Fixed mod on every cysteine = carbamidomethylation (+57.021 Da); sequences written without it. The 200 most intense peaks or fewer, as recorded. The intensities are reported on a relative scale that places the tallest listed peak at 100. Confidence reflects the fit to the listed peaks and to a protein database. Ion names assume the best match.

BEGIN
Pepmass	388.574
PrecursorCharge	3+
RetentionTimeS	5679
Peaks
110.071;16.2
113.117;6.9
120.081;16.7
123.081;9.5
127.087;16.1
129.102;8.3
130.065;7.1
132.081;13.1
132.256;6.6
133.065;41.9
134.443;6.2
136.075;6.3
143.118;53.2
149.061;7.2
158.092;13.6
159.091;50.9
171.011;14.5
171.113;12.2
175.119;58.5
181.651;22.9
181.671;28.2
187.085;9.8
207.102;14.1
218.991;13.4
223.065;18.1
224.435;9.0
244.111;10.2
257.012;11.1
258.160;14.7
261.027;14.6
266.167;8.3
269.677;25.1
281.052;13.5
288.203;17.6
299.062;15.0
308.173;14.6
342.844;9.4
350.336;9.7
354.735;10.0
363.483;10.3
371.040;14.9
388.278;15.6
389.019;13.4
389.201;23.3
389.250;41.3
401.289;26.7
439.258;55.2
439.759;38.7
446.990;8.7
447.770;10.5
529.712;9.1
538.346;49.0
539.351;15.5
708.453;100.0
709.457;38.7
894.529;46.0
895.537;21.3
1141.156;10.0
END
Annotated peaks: 175.119 [y1+ +R], 288.203 [y2+ +L], 401.289 [y3+ +L], 538.346 [y4+ +H], 269.677 [y4++], 708.453 [y6+ +GI], 894.529 [y7+ +W], 447.770 [y7++], 171.113 [b2+ +VA], 158.092 [y1-NH3+], 439.258 [y7-NH3++], 143.118 [a2+], 308.173 [int(GIH)], 110.071 [H immonium], 159.091 [W immonium], 439.759 [y7-NH3++ 13C], 539.351 [y4+ 13C], 709.457 [y6+ 13C], 895.537 [y7+ 13C]
Match: VAVWGIHLLR (prob. 99%)
Mods: none | Chemical formula: C56H90N16O11 | Theoretical neutral mass: 1162.6975 Da | Bonds covered: 7 of 9 | Taxon: Mycobacterium tuberculosis | Residues whose order the peaks leave open: V1-A2, G5-I6

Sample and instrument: Biological source: Mycobacterium tuberculosis H37Rv. Protease: trypsin. The measurements were made on Orbitrap Eclipse.